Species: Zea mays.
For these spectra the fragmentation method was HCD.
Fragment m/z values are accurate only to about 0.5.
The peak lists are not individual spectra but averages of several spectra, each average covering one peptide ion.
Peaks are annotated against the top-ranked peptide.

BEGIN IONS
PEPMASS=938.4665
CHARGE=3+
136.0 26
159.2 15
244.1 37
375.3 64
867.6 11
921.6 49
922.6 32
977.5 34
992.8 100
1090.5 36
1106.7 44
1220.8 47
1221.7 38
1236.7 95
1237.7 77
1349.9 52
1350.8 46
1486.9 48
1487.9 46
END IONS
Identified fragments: [(921.6, "y9"), (992.8, "y10 +A"), (1236.7, "y12 +MI"), (1349.9, "y13 +I"), (1486.9, "y14 +H"), (1220.8, "y23++"), (1106.7, "y21-H2O++"), (136.0, "imm(Y)"), (922.6, "y9 isotope"), (1237.7, "y12 isotope"), (1487.9, "y14 isotope")]
Peptide matches:
1. IM(ox)LLPEDDPN(deam)ATHIMIATGTGVAPYR | fairly confident
Modified residues: oxidation on M2 and deamidation on N10
Elemental formula: C123H197N31O40S2
Explained intensity: 69%
Backbone bonds with an ion: 6 of 25
Stretches of unproven order: I1-L3, L4-T12, M15-I16, T18-R26